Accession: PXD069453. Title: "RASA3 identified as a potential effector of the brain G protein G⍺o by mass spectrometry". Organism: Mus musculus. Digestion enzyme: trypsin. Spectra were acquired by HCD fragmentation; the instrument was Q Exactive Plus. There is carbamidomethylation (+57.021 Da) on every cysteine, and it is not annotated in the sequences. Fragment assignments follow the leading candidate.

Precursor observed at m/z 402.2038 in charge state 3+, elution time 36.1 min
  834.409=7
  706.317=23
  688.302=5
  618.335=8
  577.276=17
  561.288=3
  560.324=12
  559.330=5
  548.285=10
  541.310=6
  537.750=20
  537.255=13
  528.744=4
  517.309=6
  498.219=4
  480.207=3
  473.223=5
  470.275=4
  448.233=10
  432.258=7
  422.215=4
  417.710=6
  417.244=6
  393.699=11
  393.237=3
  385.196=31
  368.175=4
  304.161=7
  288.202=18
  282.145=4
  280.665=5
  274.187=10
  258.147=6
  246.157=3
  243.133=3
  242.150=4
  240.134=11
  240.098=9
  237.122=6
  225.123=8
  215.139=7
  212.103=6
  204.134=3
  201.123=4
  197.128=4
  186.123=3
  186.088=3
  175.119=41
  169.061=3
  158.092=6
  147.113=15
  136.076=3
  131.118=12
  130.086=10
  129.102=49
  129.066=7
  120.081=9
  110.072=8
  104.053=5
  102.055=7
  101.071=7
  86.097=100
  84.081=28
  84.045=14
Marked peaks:
175.12,y1 +R
288.20,y2 +L
448.23,y3 +C
577.28,y4 +E
706.32,y5 +E
834.41,y6 +K
417.71,y6(2+)
242.15,b2 +LQ
158.09,y1-NH3
688.30,y5-H2O
473.22,y7-H2O(2+)
537.26,y8-H2O(2+)
537.75,y8-NH3(2+)
225.12,b2-NH3
240.13,internal-EK-H2O
258.15,internal-EK
84.05,immonium E-H2O
84.08,immonium K-NH3
86.10,immonium L/I
101.07,immonium Q
102.06,immonium E
Putative peptide: LQEKEECLR
Reliability: 99%
Mods: only the fixed ones; Molecular formula: C49H85N15O18S; Mass error: -1.8 ppm; Backbone bonds with an ion: 7 of 8; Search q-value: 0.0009; Protein's organism: Mus musculus; Residues whose order the peaks leave open: L1-Q2